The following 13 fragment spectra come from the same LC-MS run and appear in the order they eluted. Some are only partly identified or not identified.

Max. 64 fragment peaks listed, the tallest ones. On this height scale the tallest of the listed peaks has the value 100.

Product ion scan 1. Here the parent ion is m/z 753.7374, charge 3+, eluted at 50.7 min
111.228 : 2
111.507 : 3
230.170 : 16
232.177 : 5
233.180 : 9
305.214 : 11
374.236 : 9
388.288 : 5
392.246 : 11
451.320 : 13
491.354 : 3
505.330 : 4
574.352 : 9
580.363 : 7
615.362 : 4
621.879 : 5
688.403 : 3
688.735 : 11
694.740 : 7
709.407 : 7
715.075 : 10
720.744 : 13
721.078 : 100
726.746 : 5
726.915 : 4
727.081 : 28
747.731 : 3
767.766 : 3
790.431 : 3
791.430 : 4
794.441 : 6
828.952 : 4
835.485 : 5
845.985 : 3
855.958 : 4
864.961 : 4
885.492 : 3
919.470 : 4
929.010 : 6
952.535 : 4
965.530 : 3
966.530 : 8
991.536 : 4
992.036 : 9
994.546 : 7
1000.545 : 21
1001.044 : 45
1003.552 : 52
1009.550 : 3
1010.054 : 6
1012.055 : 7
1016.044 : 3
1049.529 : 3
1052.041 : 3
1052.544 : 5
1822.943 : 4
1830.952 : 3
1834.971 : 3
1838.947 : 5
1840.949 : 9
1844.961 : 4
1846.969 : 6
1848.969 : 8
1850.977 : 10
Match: (tmtpro)-SLS(ph)SEETK(tmtpro)EEK(tmtpro) (98%)
Theoretical neutral mass: 2258.1865 Da | Cleavages seen: 7 of 10 | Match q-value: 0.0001 | Protein's organism: Mus musculus
Assignments:
721.078	precursor-H3PO4³⁺
451.320	y1
392.246	b1
305.214	intact tag
574.352	b3-H3PO4
709.407	y3
580.363	y2
794.441	y8²⁺
621.879	y5²⁺
505.330	b2
726.915	b8-H3PO4²⁺
919.470	b6-H3PO4
855.958	b10-H3PO4²⁺
791.430	b9-H3PO4²⁺
828.952	y9-H3PO4²⁺
790.431	b5-H3PO4
885.492	y10-H3PO4²⁺
747.731	precursor-H2O³⁺

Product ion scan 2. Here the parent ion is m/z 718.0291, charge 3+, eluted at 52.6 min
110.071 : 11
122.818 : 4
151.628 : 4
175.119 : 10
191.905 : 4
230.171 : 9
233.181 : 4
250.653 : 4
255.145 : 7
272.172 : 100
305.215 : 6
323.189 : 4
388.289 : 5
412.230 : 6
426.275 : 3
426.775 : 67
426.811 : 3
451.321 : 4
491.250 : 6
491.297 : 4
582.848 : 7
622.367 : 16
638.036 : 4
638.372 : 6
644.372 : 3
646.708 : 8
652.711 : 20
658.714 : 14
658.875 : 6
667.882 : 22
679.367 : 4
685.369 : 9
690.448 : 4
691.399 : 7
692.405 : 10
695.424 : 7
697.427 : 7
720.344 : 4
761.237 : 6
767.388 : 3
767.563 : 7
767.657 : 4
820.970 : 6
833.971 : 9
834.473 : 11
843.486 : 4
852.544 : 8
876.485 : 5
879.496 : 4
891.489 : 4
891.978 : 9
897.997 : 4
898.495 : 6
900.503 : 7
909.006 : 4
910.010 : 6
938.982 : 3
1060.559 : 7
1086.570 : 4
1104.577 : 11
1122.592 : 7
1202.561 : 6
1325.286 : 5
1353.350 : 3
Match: (tmtpro)-K(tmtpro)DPSQTS(ph)PLGT(ph)PR (90%) / (tmtpro)-K(tmtpro)DPSQT(ph)SPLGT(ph)PR (5%)
Theoretical neutral mass: 2151.0623 Da | Cleavages seen: 5 of 12 | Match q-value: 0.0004 | Protein's organism: Mus musculus
Assignments (first sequence):
272.172	y2
426.775	b2²⁺
667.882	b7-H3PO4²⁺
622.367	y6-H3PO4
175.119	y1
685.369	precursor-H3PO4³⁺
852.544	b2
582.848	b5²⁺
255.145	y2-NH3
1202.561	y11-H3PO4
305.215	intact tag
412.230	y4-H3PO4
720.344	y6

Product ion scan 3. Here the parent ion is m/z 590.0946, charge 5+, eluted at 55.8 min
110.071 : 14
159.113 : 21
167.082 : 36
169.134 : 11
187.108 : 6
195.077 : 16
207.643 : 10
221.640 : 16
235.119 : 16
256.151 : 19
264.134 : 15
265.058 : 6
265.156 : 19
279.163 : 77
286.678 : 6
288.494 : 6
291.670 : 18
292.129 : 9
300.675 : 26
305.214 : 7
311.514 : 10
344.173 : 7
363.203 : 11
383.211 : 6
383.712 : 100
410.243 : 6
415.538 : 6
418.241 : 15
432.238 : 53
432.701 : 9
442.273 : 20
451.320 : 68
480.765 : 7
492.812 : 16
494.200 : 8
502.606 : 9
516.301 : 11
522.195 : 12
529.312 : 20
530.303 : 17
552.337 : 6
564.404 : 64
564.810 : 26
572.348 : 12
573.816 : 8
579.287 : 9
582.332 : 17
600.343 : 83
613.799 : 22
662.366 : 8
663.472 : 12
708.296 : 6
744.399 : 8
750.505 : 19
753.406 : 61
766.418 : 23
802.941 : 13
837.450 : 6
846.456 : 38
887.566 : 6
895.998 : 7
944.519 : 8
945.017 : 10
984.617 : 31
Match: (tmtpro)-HSAPS(ph)PPVSVGS(ph)EEHPHSVLK(tmtpro) (95%)
Theoretical neutral mass: 2945.4335 Da | Cleavages seen: 11 of 20 | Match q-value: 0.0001 | Protein's organism: Mus musculus
Assignments:
383.712	b5-H3PO4²⁺
600.343	b3
451.320	y1
564.404	y2
753.406	y11-H3PO4²⁺
432.238	b6-H3PO4²⁺
846.456	y13-H3PO4²⁺
984.617	y6
300.675	b3²⁺
766.418	b5-H3PO4
613.799	b9-H2O²⁺
159.113	internal VS-CO
442.273	b1
265.156	b2²⁺
256.151	b2-H2O²⁺
750.505	y4
291.670	b3-H2O²⁺
582.332	b3-H2O
530.303	b8-H3PO4²⁺
221.640	b1²⁺
235.119	internal HP
492.812	y6²⁺
110.071	imm(H)
802.941	y12-H3PO4²⁺
663.472	y3
572.348	a3
945.017	y15-H3PO4²⁺ iso1
579.287	b8²⁺
432.701	b5²⁺
573.816	b9-H3PO4²⁺
944.519	y15-H3PO4²⁺
895.998	y14-H3PO4²⁺
480.765	b7-H3PO4²⁺
305.214	intact tag
552.337	y7-H2O²⁺
265.058	internal PS(ph)
187.108	internal VS
887.566	y5

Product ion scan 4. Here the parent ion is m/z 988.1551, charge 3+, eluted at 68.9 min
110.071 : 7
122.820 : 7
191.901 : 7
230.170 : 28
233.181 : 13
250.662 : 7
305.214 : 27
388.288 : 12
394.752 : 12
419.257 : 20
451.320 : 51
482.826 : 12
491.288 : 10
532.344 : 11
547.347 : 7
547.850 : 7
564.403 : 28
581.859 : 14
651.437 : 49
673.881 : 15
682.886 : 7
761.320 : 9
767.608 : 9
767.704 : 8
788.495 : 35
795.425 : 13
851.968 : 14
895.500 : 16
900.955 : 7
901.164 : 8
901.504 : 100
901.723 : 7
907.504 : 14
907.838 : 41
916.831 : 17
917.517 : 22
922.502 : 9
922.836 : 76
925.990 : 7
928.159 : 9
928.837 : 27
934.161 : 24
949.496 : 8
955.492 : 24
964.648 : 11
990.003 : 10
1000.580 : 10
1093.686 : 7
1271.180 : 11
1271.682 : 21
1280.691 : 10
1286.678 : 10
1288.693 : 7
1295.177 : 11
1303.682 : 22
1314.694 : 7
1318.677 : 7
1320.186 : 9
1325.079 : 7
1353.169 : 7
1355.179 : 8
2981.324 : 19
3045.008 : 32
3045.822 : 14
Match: (tmtpro)-NLK(tmtpro)ES(ph)S(ph)DENLM(ox)EHSLK(tmtpro) (99%)
Theoretical neutral mass: 2961.4378 Da | Cleavages seen: 8 of 15 | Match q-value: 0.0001 | Protein's organism: Mus musculus
Assignments:
451.320	y1
651.437	y3
788.495	y4
564.403	y2
305.214	intact tag
955.492	precursor-H3PO4³⁺
419.257	b1
581.859	b5-H3PO4²⁺
394.752	y4²⁺
482.826	b3²⁺
532.344	b2
964.648	b3
1000.580	y6-CH4SO
547.850	b4²⁺ iso1
547.347	b4²⁺
900.955	b10-H3PO4²⁺
1093.686	b4
110.071	imm(H)

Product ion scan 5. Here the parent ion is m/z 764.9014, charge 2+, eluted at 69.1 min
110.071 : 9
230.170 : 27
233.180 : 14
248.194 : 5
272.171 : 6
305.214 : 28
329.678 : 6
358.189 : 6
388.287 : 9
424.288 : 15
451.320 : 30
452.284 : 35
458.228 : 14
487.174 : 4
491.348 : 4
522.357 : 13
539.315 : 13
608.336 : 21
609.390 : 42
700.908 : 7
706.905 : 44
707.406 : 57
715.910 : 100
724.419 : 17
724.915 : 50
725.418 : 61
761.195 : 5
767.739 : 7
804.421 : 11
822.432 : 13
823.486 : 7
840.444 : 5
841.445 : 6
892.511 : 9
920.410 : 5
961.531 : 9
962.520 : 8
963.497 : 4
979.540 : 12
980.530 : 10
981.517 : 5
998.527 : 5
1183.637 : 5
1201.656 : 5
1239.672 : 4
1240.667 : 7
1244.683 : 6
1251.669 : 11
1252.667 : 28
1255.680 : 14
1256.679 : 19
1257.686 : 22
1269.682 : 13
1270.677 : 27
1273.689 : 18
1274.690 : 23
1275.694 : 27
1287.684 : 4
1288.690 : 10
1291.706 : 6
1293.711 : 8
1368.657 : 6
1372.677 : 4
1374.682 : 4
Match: (tmtpro)-FSS(ph)VDSAK(tmtpro) (99%)
Theoretical neutral mass: 1527.7831 Da | Cleavages seen: 7 of 7 | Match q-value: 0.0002 | Protein's organism: Mus musculus
Assignments:
715.910	precursor-H3PO4²⁺
707.406	b4-H3PO4
609.390	y3
452.284	b1
451.320	y1
305.214	intact tag
608.336	b3-H3PO4
724.419	y4
424.288	a1
522.357	y2
539.315	b2
822.432	b5-H3PO4
979.540	y7-H3PO4
892.511	y6-H3PO4
823.486	y5
920.410	b5

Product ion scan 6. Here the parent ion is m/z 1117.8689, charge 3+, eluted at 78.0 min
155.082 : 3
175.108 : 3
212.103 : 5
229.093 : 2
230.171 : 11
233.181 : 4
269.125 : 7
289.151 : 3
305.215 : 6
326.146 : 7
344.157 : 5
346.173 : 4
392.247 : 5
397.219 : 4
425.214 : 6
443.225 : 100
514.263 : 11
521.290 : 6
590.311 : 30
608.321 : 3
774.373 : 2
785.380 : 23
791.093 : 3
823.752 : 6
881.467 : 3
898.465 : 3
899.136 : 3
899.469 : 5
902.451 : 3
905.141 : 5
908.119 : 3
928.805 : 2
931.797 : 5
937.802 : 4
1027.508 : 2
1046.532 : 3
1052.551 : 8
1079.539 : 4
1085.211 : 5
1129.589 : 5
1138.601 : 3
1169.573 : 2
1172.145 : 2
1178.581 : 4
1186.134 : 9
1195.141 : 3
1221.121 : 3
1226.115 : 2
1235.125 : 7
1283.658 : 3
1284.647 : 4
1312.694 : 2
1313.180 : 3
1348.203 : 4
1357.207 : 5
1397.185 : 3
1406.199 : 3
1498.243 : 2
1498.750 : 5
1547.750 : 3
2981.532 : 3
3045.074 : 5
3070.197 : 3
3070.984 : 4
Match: (tmtpro)-SESPT(ph)C(cam)K(tmtpro)S(ph)C(cam)K(tmtpro)SELPSSAPGGGGV (80%) / (tmtpro)-SES(ph)PTC(cam)K(tmtpro)S(ph)C(cam)K(tmtpro)SELPSSAPGGGGV (5%) / (tmtpro)-SESPTC(cam)K(tmtpro)S(ph)C(cam)K(tmtpro)S(ph)ELPSSAPGGGGV (5%)
Protein's organism: Mus musculus
Assignments (first sequence):
443.225	y6
590.311	b3-H2O
785.380	y10
514.263	y7
1235.125	b13-H3PO4²⁺
326.146	internal PGGGG
269.125	internal PGGG
521.290	b2
305.215	intact tag
1085.211	precursor-H3PO4³⁺
212.103	internal PGG
392.247	b1
1178.581	b12-H3PO4²⁺
346.173	y5
608.321	b3
1406.199	b17-H3PO4²⁺
1547.750	b8-H3PO4
175.108	y2
289.151	y4
898.465	y11
155.082	internal PG
1283.658	b14-H3PO4²⁺
229.093	internal GGGG
1027.508	y12
774.373	b8-H3PO4²⁺

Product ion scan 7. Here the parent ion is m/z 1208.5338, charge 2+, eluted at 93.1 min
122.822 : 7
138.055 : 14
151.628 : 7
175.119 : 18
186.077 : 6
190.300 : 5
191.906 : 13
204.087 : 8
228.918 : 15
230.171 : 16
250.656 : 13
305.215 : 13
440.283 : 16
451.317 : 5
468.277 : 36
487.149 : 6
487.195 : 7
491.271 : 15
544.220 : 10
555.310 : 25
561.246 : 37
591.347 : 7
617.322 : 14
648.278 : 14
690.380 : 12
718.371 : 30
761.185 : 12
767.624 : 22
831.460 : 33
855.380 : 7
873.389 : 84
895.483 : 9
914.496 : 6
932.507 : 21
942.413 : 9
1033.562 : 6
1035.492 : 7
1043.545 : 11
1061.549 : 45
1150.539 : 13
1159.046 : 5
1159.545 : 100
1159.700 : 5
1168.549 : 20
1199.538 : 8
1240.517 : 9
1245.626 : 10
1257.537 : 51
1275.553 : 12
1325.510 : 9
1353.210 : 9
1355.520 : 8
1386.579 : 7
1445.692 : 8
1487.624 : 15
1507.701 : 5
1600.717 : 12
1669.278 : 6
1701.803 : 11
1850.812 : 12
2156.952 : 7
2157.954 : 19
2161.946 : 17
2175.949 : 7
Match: (tmtpro)-YSYLTEPSMS(ph)PQSPC(cam)ER (99%)
Theoretical neutral mass: 2415.0449 Da | Cleavages seen: 11 of 16 | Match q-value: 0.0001 | Protein's organism: Mus musculus
Assignments:
1159.545	precursor-H3PO4²⁺
873.389	y7
1257.537	y11-H3PO4
1061.549	b6
561.246	y4
468.277	b1
831.460	b4
718.371	b3
555.310	b2
932.507	b5
175.119	y1
440.283	a1
1487.624	y13-H3PO4
648.278	y5
305.215	intact tag
1600.717	y14-H3PO4
1850.812	y16-H3PO4
690.380	a3
1043.545	b6-H2O
544.220	y4-NH3
1245.626	b8
942.413	y8-H3PO4
1445.692	b10-H3PO4
1355.520	y11
1386.579	y12-H3PO4
855.380	y7-H2O
914.496	b5-H2O

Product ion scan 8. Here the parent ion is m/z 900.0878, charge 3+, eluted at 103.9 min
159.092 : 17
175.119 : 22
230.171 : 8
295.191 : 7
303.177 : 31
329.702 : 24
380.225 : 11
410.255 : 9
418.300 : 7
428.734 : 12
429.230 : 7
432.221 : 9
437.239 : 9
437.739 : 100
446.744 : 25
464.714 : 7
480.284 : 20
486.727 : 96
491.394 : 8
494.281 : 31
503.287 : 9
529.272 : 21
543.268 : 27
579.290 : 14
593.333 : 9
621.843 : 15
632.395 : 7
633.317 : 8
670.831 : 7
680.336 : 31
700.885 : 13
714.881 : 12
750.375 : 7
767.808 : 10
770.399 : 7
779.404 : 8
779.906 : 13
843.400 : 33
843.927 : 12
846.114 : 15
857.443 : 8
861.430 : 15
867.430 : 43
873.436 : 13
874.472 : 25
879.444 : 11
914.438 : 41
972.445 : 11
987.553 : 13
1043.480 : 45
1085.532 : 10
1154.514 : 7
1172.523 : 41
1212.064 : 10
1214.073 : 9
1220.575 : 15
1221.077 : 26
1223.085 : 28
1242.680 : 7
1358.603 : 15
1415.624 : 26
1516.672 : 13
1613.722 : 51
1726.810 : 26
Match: (tmtpro)-RQS(ph)TDLPTGWEEAYTFEGAR (98%)
Theoretical neutral mass: 2697.2397 Da | Cleavages seen: 15 of 19 | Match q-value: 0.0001 | Protein's organism: Mus musculus
Assignments:
437.739	b5-H3PO4²⁺
486.727	b5²⁺
1613.722	y14
1043.480	y9
867.430	precursor-H3PO4³⁺
1172.523	y10
914.438	y8
843.400	y7
303.177	y3
494.281	b6-H3PO4²⁺
680.336	y6
543.268	b6²⁺
1726.810	y15
1415.624	y12
874.472	b5-H3PO4
329.702	b3-H3PO4²⁺
175.119	y1
159.092	imm(W)
1358.603	y11
621.843	b9-H3PO4²⁺
579.290	y5
1516.672	y13
987.553	b6-H3PO4
779.906	b11-H3PO4²⁺ iso1
843.927	b12-H3PO4²⁺
714.881	b10-H3PO4²⁺
972.445	b5
879.444	b13-H3PO4²⁺
380.225	b4-H3PO4²⁺
1085.532	b6
593.333	b8-H3PO4²⁺
432.221	y4
633.317	b8-H2O²⁺
779.404	b11-H3PO4²⁺
295.191	b2²⁺
1154.514	y10-H2O
1242.680	b9-H3PO4
670.831	b9²⁺

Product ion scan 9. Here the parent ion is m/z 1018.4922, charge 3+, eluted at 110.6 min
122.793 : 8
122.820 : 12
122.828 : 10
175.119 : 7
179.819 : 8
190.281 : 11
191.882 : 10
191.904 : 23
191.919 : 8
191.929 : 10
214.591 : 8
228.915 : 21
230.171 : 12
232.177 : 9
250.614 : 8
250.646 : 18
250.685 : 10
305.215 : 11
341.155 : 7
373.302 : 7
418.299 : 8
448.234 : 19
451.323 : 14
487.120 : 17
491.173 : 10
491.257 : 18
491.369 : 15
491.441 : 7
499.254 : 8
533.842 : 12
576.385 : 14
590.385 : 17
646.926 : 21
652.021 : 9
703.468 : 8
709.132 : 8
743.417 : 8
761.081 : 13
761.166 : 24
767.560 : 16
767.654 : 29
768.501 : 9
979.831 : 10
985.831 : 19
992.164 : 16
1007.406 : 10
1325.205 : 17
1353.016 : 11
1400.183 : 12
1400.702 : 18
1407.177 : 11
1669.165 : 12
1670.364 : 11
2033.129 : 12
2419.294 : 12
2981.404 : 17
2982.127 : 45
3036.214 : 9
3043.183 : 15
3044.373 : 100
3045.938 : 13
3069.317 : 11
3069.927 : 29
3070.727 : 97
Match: (tmtpro)-IK(tmtpro)ESLLLEDS(ph)DDEEEGDLC(cam)R (90%)
Theoretical neutral mass: 3052.4445 Da | Cleavages seen: 8 of 19 | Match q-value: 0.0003 | Protein's organism: Mus musculus
Assignments:
646.926	b6²⁺
448.234	y3
985.831	precursor-H3PO4³⁺
590.385	b5²⁺
533.842	b4²⁺
305.215	intact tag
1007.406	y8
703.468	b7²⁺
418.299	b1
175.119	y1

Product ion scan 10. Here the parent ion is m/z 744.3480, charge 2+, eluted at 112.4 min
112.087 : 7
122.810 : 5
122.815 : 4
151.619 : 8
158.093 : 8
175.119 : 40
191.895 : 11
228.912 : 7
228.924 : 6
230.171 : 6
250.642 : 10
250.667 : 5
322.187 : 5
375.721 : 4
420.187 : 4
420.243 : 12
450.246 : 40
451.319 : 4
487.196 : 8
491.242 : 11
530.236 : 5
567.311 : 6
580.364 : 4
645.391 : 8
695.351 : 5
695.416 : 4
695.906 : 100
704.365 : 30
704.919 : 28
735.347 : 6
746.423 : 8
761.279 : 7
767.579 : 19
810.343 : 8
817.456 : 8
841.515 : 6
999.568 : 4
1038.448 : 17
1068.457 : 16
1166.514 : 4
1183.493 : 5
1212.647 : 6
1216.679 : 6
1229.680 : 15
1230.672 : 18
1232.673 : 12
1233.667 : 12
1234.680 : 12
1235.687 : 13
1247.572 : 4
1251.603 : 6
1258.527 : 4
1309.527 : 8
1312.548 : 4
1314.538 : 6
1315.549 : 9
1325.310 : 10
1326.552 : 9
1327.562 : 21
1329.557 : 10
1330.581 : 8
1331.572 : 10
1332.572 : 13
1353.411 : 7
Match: (tmtpro)-DFY(ph)LDQFR (99%)
Theoretical neutral mass: 1486.6818 Da | Cleavages seen: 6 of 7 | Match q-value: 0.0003 | Protein's organism: Mus musculus
Assignments:
450.246	y3
175.119	y1
1038.448	b5
1068.457	y7
420.243	b1
810.343	b3
158.093	y1-NH3
112.087	imm(R-NH3)
567.311	b2
735.347	precursor-H2O²⁺
695.351	precursor-H3PO4²⁺
322.187	y2
1166.514	b6

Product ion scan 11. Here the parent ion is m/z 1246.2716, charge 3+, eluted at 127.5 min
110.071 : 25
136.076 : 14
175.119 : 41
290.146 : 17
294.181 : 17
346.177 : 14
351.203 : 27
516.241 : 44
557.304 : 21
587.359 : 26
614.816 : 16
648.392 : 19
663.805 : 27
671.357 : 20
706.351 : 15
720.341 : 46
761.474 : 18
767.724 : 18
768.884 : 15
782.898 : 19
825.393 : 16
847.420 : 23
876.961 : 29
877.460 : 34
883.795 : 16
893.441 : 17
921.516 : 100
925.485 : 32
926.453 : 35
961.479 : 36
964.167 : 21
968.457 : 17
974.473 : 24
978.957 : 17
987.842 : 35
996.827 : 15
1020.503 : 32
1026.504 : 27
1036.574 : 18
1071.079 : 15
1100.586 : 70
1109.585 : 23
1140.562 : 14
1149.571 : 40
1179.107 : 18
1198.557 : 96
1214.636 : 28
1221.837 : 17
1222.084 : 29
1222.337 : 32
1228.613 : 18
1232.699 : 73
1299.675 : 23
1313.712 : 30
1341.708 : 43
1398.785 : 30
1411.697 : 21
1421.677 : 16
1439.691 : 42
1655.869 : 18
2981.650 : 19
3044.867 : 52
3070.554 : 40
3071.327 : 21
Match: (tmtpro)-RGS(ph)GTPEAEGLPPVGPPPC(cam)PS(ph)PTLPGPLPTPSR (80%) / (tmtpro)-RGSGT(ph)PEAEGLPPVGPPPC(cam)PS(ph)PTLPGPLPTPSR (10%)
Protein's organism: Mus musculus
Assignments (first sequence):
921.516	y9
1232.699	y12
1100.586	y22-H3PO4²⁺
720.341	b11²⁺
1341.708	b11-H3PO4
1439.691	b11
175.119	y1
1149.571	y22²⁺
877.460	y17-H3PO4²⁺ iso1
925.485	y18-H3PO4²⁺
1398.785	y14-H3PO4
876.961	y17-H3PO4²⁺
663.805	b10²⁺
351.203	internal PPVG
587.359	b3-H3PO4
974.473	y18²⁺
557.304	y5
1411.697	a11
671.357	b11-H3PO4²⁺
1655.869	y16-H3PO4
294.181	b3-H3PO4²⁺
614.816	b10-H3PO4²⁺
1421.677	b11-H2O
825.393	b5-H2O
1140.562	y22-H2O²⁺

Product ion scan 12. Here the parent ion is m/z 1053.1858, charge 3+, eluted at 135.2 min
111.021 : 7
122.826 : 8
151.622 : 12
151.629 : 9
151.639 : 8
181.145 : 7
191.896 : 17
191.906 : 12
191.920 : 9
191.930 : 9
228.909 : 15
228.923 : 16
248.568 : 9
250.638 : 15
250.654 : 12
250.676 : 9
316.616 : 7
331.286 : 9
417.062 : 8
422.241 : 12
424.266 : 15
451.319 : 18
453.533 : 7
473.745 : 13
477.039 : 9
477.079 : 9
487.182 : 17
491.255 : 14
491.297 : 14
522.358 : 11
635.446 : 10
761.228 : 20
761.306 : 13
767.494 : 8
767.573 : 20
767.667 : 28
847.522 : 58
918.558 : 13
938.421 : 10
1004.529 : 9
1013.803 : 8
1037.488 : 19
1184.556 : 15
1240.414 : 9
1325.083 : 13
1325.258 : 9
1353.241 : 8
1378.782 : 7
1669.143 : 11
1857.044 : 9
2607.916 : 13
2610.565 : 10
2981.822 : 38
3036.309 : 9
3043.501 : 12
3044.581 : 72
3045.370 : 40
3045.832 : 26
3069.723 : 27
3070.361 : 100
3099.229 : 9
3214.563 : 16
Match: (tmtpro)-AGSEEC(cam)VFYTDEVAS(ph)PLAPDLAK(tmtpro) (70%) / (tmtpro)-AGSEEC(cam)VFY(ph)TDEVASPLAPDLAK(tmtpro) (15%) / (tmtpro)-AGSEEC(cam)VFYT(ph)DEVASPLAPDLAK(tmtpro) (5%)
Protein's organism: Mus musculus
Assignments (first sequence):
847.522	y5
1037.488	b7
451.319	y1
1184.556	b8
424.266	y5²⁺
918.558	y6
522.358	y2
635.446	y3
938.421	b6

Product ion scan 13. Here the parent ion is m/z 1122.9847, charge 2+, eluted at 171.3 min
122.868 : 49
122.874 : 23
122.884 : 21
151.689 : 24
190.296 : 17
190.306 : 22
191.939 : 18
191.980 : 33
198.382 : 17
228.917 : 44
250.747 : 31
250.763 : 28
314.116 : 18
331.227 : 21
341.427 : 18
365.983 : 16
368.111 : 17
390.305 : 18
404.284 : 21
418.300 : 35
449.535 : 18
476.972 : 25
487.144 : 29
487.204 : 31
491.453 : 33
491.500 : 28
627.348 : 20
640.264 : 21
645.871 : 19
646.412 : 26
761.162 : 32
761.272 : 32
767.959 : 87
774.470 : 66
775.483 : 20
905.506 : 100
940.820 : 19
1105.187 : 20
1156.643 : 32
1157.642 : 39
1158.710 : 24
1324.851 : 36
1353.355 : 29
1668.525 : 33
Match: (tmtpro)-ILDQMPAT(ph)PSS(ph)PM(ox)YVD (85%) / (tmtpro)-ILDQMPAT(ph)PS(ph)SPM(ox)YVD (5%)
Theoretical neutral mass: 2243.9457 Da | Cleavages seen: 5 of 15 | Protein's organism: Mus musculus
Assignments (first sequence):
905.506	b5
774.470	b4
1157.642	b8-H3PO4 iso1
418.300	b1
1156.643	b8-H3PO4
646.412	b3
640.264	y5
390.305	a1

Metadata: Sampled organism(s): Mus musculus. The sample: material: whole brain; time: postnatal day 21; extract: phosphopeptide immunoaffinity enrichment. The digest was prepared with trypsin. Fragmentation was carried out by HCD, with Orbitrap Fusion as the instrument.